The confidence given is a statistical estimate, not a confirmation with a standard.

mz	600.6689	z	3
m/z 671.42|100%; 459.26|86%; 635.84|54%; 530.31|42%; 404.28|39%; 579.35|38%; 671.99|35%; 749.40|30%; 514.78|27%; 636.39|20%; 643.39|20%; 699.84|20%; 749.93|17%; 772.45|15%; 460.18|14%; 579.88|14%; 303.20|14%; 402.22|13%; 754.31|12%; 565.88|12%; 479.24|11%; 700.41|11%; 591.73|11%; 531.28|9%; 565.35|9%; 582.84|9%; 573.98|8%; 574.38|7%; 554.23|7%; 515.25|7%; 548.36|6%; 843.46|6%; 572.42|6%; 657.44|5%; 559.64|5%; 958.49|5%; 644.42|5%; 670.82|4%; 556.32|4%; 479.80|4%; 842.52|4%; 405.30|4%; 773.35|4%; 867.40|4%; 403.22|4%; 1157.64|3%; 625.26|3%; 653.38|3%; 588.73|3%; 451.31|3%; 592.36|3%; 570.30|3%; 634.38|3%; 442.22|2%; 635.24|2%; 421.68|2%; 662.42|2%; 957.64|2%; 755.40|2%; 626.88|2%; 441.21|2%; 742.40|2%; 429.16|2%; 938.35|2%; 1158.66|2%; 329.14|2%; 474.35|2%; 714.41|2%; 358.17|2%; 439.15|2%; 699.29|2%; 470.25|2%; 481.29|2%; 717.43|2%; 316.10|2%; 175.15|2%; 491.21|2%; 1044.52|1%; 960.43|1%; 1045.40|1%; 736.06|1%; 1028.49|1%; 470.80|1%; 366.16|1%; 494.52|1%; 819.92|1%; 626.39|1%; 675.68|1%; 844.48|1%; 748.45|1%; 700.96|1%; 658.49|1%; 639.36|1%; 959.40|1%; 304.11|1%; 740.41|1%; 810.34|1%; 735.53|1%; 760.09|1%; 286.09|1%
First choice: (tmtpro)-VPVGGQDAELAGVQR (99%)
PTMs: a TMTpro tag on the N-terminus
Cleavages seen: 10 of 14
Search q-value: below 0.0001
Protein match: L-arabinose-binding periplasmic protein AraF (KY5_6183, A0A291QHL6)
Organism: Streptomyces formicae
Observed mass: 1798.985 Da
Interpreted peaks: y2 303.20, y3 402.22, y3 isotope 403.22, b1 404.28, b1 isotope 405.30, y4-NH3 442.22, y4 459.26, y4 isotope 460.18, b7++ 479.24, b8++ 514.78, y5 530.31, y5 isotope 531.28, b9-H2O++ 570.30, b9++ 579.35, y12-H2O++ 591.73, b10-H2O++ 626.88, b10++ 635.84, y6 643.39, y6 isotope 644.42, b4 657.44, b4 isotope 658.49, b11-H2O++ 662.42, b11++ 671.42, b12++ 699.84, b13++ 749.40, y7 772.45, y7 isotope 773.35, b6 842.52, y8 843.46, y8 isotope 844.48, b7 957.64, y9 958.49, y9 isotope 959.40, b9 1157.64, b9 isotope 1158.66

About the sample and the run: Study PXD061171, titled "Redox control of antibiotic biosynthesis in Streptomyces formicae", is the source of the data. The material is from Streptomyces formicae. Protease: trypsin. Note that the data were acquired on Orbitrap Eclipse with CID fragmentation. Low-resolution MS/MS; allow 0.5 m/z on fragment masses.